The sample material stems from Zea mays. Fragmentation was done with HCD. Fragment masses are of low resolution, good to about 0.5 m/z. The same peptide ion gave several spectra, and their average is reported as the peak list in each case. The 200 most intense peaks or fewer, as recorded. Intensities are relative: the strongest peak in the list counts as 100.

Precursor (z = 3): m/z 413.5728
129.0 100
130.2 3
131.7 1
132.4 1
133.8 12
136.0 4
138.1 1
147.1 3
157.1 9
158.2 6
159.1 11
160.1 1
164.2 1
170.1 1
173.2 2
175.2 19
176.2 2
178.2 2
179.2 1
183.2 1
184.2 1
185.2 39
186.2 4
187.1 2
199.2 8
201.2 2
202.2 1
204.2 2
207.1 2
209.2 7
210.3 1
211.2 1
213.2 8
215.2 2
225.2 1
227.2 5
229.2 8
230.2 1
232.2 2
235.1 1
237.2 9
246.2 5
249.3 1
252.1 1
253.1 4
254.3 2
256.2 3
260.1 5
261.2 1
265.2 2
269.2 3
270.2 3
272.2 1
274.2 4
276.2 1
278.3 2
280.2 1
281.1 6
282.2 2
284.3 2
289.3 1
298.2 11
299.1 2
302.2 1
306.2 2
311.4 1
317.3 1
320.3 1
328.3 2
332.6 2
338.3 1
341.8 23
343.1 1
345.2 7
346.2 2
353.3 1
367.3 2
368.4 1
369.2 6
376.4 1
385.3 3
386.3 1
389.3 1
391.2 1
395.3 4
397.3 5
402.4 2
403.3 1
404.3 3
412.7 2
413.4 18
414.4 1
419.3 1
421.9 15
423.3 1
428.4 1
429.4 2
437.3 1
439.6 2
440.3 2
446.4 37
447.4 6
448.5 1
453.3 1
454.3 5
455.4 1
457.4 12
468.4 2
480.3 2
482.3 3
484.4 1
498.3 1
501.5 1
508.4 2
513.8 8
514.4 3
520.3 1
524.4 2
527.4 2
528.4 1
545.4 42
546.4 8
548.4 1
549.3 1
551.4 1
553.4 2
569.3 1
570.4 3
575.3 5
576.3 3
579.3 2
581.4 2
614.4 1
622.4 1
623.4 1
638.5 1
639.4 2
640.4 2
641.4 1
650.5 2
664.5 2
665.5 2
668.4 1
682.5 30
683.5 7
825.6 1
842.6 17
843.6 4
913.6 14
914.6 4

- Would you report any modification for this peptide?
  Yes. To report: carbamidomethylation on C5.

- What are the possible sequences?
  #1 VLLAC[Carbamidomethyl]HVTVAR, confident

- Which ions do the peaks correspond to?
  y1-H2O 157.1 | y1 175.2 | a2 185.2 | b4²⁺ 199.2 | b2 213.2 | y2-NH3 229.2 | y2 246.2 | y6²⁺ 341.8 | y3 345.2 | y7²⁺ 421.9 | y4 446.4 | y4 13C 447.4 | y8²⁺ 457.4 | y9²⁺ 513.8 | y5 545.4 | y5 13C 546.4 | y10²⁺ 570.4 | y6 682.5 | y6 13C 683.5 | y7 842.6 | y7 13C 843.6 | y8 913.6 | y8 13C 914.6

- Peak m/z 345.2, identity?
  m/z 345.2 is labelled y3, which refers to the last 3 residues (VAR), charge 1+.